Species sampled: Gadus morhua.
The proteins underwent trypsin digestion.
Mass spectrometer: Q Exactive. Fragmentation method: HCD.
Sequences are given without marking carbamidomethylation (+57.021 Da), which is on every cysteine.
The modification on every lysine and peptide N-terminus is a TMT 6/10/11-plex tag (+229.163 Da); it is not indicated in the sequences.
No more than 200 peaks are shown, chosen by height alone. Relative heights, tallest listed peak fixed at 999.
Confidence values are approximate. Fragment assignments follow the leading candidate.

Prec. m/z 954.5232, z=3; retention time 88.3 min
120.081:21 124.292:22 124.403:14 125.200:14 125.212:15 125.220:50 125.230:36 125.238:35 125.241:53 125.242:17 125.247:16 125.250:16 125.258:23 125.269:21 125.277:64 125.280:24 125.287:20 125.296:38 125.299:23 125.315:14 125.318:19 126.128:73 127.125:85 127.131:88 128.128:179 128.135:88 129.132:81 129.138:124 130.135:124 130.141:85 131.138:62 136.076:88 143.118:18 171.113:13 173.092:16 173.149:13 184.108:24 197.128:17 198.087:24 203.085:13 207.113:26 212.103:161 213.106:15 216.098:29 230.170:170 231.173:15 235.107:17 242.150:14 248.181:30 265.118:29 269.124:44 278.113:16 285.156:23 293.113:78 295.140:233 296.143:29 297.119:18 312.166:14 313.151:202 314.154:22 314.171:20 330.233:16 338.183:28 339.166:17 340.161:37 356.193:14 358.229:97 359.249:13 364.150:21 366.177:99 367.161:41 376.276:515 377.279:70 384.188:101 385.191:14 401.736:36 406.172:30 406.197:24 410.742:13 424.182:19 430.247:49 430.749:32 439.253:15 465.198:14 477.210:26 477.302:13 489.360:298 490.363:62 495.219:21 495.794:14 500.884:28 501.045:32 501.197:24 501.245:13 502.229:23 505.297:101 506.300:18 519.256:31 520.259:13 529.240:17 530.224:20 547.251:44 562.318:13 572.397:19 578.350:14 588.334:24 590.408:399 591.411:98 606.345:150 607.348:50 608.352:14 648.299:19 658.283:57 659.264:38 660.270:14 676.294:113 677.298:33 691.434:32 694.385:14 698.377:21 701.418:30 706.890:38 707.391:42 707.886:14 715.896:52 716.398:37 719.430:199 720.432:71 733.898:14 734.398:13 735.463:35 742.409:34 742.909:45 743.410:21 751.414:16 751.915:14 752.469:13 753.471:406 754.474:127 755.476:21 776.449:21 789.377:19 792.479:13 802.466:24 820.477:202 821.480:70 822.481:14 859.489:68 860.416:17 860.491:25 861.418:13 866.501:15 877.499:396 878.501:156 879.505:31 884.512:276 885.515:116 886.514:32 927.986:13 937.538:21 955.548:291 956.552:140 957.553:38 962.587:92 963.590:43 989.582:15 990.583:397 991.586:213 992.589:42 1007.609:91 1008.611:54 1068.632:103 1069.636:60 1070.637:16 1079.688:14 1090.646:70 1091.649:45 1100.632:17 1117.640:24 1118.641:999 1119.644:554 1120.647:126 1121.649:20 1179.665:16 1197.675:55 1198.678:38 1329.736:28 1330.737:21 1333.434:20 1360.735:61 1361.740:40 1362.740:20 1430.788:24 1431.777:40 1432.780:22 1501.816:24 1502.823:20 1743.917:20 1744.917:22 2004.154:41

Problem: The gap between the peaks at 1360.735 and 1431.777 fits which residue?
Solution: The observed gap, 71.042, agrees with the residue mass of alanine (A), 71.037.

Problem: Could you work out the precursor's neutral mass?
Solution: 2860.548 Da, found by subtracting 1.00728 from the m/z and multiplying the difference by 3.

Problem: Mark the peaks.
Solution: 120.081: imm(F); 126.128: reporter; 127.125: reporter; 127.131: reporter; 128.128: reporter; 128.135: reporter; 129.132: reporter; 129.138: reporter; 130.135: reporter; 130.141: reporter; 131.138: reporter; 136.076: imm(Y); 143.118: int GL-CO; 171.113: int GL; 173.092: int TA; 184.108: int PN-CO; 198.087: int NT-H2O; 203.085: int AM; 207.113: int AY-CO; 212.103: int PN; 213.106: int PN isotope; 216.098: int NT; 230.170: tag ion; 231.173: tag ion isotope; 235.107: int AY; 242.150: int LQ; 265.118: int YT; 293.113: int YE; 295.140: int PNT-H2O; 296.143: int PNT-H2O isotope; 313.151: int PNT; 314.154: int PNT isotope; 314.171: int EIA; 330.233: a1; 340.161: int QPN; 358.229: b1; 359.249: y1-NH3; 364.150: int AYE; 376.276: y1; 377.279: y1 isotope; 384.188: int PNTA; 385.191: int PNTA isotope; 406.197: int YEI; 465.198: int TAYE; 477.302: a2; 489.360: y2; 490.363: y2 isotope; 505.297: b2; 506.300: b2 isotope; 547.251: int PNTAY; 572.397: y3-H2O; 578.350: a3; 588.334: b3-H2O; 590.408: y3; 591.411: y3 isotope; 606.345: b3; 607.348: b3 isotope; 608.352: b3 2nd isotope; 676.294: int PNTAYE; 677.298: int PNTAYE isotope; 691.434: a4; 701.418: b4-H2O; 707.391: y10-H2O^2+; 707.886: y10-H2O^2+ isotope; 719.430: b4; 720.432: b4 isotope; 735.463: y4-H2O; 753.471: y4; 754.474: y4 isotope; 755.476: y4 2nd isotope; 792.479: a5; 802.466: b5-H2O; 820.477: b5; 821.480: b5 isotope; 822.481: b5 2nd isotope; 859.489: b6-H2O; 860.491: b6-H2O isotope; 866.501: y5-H2O; 877.499: b6; 878.501: b6 isotope; 879.505: b6 2nd isotope; 884.512: y5; 885.515: y5 isotope; 886.514: y5 2nd isotope; 927.986: y14-NH3^2+; 937.538: y6-H2O; 962.587: a7; 963.590: a7 isotope; 990.583: b7; 991.586: b7 isotope; 992.589: b7 2nd isotope; 1068.632: y7; 1069.636: y7 isotope; 1070.637: y7 2nd isotope; 1090.646: a8; 1091.649: a8 isotope; 1100.632: b8-H2O; 1118.641: b8; 1119.644: b8 isotope; 1120.647: b8 2nd isotope; 1121.649: b8 3rd isotope; 1179.665: y8-H2O; 1197.675: y8; 1198.678: y8 isotope; 1329.736: b10; 1330.737: b10 isotope; 1360.735: y9; 1361.740: y9 isotope; 1362.740: y9 2nd isotope; 1430.788: b11; 1431.777: y10; 1432.780: y10 isotope; 1501.816: b12; 1502.823: b12 isotope; 1743.917: y13; 1744.917: y13 isotope

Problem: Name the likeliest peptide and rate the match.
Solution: QFTLTGLQPNTAYEIAMYTLK
Confidence: 99%

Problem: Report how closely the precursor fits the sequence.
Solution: Taking 954.5223 as the calculated m/z, the error equals +1.0 ppm.

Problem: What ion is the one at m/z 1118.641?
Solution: The signal at m/z 1118.641 corresponds to b8, namely the first 8 residues (QFTLTGLQ), charge 1+.